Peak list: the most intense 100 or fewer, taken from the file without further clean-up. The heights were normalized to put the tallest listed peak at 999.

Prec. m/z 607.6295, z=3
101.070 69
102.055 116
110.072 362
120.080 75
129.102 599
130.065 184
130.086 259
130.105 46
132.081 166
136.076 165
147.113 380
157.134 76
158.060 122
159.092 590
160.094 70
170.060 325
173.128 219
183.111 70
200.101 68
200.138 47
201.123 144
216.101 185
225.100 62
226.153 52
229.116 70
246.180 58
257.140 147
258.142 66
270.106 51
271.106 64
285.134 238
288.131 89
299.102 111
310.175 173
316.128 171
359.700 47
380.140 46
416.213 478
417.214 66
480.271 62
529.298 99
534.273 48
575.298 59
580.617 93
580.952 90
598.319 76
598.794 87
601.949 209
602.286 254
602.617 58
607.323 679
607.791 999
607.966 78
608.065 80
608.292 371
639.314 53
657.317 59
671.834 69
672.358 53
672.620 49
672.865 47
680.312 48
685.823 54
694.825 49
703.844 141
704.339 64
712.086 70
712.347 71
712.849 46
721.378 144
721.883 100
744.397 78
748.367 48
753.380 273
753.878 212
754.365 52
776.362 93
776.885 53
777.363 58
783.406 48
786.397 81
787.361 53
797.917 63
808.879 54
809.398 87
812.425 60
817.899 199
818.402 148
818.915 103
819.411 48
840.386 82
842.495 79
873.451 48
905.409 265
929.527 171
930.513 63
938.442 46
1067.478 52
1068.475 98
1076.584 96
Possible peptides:
* WEVEEM(+15.99)KESKLPGDK, 0.99
Modified residues: oxidation on M6 | Formula: C79H125N19O28S | Precursor mass error: +0.2 ppm | Intensity explained: 41% | Cleavages seen: 7 of 14 | Protein: Calnexin (CANX, P27824) | Location: 104-118 | Organism: Homo sapiens | Neutral mass: 1819.867 Da | Order taken from the database: E5-K10, P12-D14
Peak assignments: 147.113: y(1) | 416.213: y(4) | 529.298: y(5) | 639.314: y(11)^2+ | 703.844: y(12)^2+ | 753.380: y(13)^2+ | 817.899: y(14)^2+ | 316.128: b(2) | 129.102: y(1)-H2O | 130.086: y(1)-NH3 | 607.323: y(11)-CH4SO^2+ | 721.378: y(13)-CH4SO^2+ | 694.825: b(11)-NH3^2+ | 288.131: a(2) | 601.949: prec-NH3^3+ | 270.106: int. PGD | 102.055: imm(E) | 159.092: imm(W) | 130.105: y(1)-H2O M+1 | 160.094: imm(W) M+1 | 417.214: y(4) M+1 | 602.286: prec-NH3^3+ M+1 | 602.617: prec-NH3^3+ M+2 | 721.883: y(13)-CH4SO^2+ M+1 | 753.878: y(13)^2+ M+1 | 818.402: y(14)^2+ M+1

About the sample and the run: Species of origin: Homo sapiens. The protease used was trypsin. Fragmentation was done with HCD.